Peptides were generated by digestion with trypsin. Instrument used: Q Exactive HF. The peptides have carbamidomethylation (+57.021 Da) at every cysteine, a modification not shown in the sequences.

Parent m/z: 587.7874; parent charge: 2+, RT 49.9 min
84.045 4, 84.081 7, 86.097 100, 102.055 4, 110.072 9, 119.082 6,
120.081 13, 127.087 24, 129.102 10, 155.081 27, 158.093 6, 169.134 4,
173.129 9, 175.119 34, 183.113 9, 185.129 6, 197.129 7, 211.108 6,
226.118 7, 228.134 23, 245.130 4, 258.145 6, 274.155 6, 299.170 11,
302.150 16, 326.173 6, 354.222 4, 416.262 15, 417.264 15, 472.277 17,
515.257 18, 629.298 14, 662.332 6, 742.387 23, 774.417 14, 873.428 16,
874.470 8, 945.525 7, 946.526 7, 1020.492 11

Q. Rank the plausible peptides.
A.
* GPFMINPQDR, firm

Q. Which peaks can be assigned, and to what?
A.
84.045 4 imm Q-17, 84.081 7 none, 86.097 100 imm L/I, 102.055 4 none, 110.072 9 none, 119.082 6 none,
120.081 13 imm F, 127.087 24 a2, 129.102 10 none, 155.081 27 b2, 158.093 6 y1-17, 169.134 4 none,
173.129 9 none, 175.119 34 y1, 183.113 9 none, 185.129 6 none, 197.129 7 none, 211.108 6 none,
226.118 7 PQ internal, 228.134 23 IN internal, 245.130 4 PF internal, 258.145 6 none, 274.155 6 a3, 299.170 11 none,
302.150 16 b3, 326.173 6 none, 354.222 4 none, 416.262 15 none, 417.264 15 none, 472.277 17 none,
515.257 18 y4, 629.298 14 y5, 662.332 6 none, 742.387 23 y6, 774.417 14 none, 873.428 16 y7,
874.470 8 none, 945.525 7 none, 946.526 7 none, 1020.492 11 y8

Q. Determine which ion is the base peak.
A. m/z 86.097 is due to imm L/I, that is, the immonium ion of leucine or isoleucine.

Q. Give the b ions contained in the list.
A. b2 and b3.

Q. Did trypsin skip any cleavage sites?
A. No site was missed.

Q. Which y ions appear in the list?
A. y1, y4, y5, y6, y7 and y8.